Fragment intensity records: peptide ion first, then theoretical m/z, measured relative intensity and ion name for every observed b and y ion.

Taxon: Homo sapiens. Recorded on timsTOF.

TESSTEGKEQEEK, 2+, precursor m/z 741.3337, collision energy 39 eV
231.098:100[b2+]  318.130:81[b3+]  533.257:59[y4+]  635.252:80[b6+]  662.299:69[y5+]
692.273:69[b7+]  790.394:26[y6+]  847.416:66[y7+]  976.458:81[y8+]  1077.469:26[b10+]
1077.506:88[y9+]  1206.512:21[b11+]  1251.570:60[y11+]

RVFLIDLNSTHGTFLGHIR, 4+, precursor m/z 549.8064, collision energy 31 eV
256.177:25[b2+]  403.245:21[b3+]  425.262:32[y3+]  482.283:26[y4+]  516.329:100[b4+]
519.286:29[y9++]  569.809:30[y10++]  595.367:25[y5+]  613.325:19[y11++]  629.413:13[b5+]
648.857:21[b11++]  670.347:42[y12++]  727.891:16[b13++]  742.436:32[y6+]  744.440:41[b6+]
784.402:18[y14++]  840.944:22[y15++]  843.484:8[y7+]  857.524:10[b7+]  900.505:33[y8+]
1058.599:14[b9+]

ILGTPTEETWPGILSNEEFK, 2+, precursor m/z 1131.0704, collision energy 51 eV
385.245:18[b4+]  423.224:42[y3+]  666.309:62[y5+]  712.388:79[b7+]  753.341:62[y6+]
841.430:38[b8+]  866.425:100[y7+]  1128.557:42[b10+]  1133.584:46[y10+]  1319.663:31[y11+]

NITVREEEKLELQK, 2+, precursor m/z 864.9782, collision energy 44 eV
388.255:33[y3+]  517.298:55[y4+]  630.382:65[y5+]  713.394:46[b6+]  758.477:68[y6+]
887.520:100[y7+]  971.479:80[b8+]  1099.574:62[b9+]  1341.701:76[b11+]

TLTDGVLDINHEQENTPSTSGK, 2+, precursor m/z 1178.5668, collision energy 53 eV
316.187:84[b3+]  431.214:100[b4+]  479.246:25[y5+]  576.299:23[y6+]  587.304:80[b6+]
920.432:77[y9+]  1177.533:26[y11+]  1179.600:92[b11+]  1314.592:95[y12+]  1541.719:55[y14+]

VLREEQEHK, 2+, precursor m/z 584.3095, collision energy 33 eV
284.172:54[y2+]  413.214:54[y3+]  498.303:49[b4+]  627.346:44[b5+]  670.315:74[y5+]
755.405:33[b6+]  799.358:59[y6+]  884.447:100[b7+]  955.459:18[y7+]  1021.506:35[b8+]

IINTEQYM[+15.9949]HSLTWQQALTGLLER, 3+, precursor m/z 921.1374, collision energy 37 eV
417.246:39[y3+]  530.330:39[y4+]  571.309:46[b5+]  587.351:60[y5+]  617.282:71[b10++]
688.399:51[y6+]  699.367:11[b6+]  708.386:50[y12++]  801.483:58[y7+]  872.520:9[y8+]
945.446:46[b15++]  950.491:24[y16++]  980.965:100[b16++]  1000.579:37[y9+]  1128.637:87[y10+]
1160.573:43[y19++]  1268.118:51[y21++]

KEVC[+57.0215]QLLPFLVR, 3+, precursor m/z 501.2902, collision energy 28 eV
274.187:5[y2+]  357.213:32[b3+]  387.271:29[y3+]  517.244:88[b4+]  534.340:41[y4+]
631.393:100[y5+]  645.302:26[b5+]  744.477:30[y6+]  758.387:48[b6+]  857.561:29[y7+]
871.471:21[b7+]